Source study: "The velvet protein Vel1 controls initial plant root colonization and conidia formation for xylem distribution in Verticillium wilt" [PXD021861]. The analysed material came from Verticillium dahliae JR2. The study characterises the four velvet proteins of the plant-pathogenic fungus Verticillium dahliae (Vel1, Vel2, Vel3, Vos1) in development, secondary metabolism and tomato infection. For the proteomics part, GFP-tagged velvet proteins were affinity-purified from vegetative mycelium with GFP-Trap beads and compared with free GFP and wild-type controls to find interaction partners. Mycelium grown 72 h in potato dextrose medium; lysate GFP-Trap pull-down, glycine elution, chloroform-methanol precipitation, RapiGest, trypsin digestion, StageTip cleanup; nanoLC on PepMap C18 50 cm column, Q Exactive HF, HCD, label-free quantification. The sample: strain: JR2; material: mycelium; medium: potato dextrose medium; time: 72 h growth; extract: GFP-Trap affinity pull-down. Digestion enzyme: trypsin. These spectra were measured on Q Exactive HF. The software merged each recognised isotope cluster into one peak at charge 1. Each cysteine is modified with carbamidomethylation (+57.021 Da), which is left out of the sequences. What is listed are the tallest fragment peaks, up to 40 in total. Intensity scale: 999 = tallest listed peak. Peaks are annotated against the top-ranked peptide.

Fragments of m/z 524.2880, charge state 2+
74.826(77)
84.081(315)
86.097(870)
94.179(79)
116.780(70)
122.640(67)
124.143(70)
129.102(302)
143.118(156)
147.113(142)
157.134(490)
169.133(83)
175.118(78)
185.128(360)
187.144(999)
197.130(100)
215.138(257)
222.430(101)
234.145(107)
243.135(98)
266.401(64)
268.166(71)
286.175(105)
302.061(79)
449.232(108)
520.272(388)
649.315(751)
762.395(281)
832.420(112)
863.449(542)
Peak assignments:
187.144	int(TL-CO)
86.097	imm(L/I)
649.315	y6
863.449	y8
157.134	a2
520.272	y5
185.128	b2
84.081	imm(K-NH3)
129.102	y1-H2O
762.395	y7
215.138	int(TL)
147.113	y1
449.232	y4
234.145	y2
286.175	b3
197.130	int(TL-H2O)
243.135	int(LE)
268.166	b3-H2O
Rank 1: LATLEASQSK
How sure: 0.99
Modifications: none
Molecular formula: C44H78N12O17
Calculated monoisotopic mass: 1046.5608 Da
Precursor error: +0.6 ppm
Explained intensity: 86%
Bonds covered: 7 of 9
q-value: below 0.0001
Observed mass: 1046.561 Da
Order taken from the database: L1-A2, S7-Q8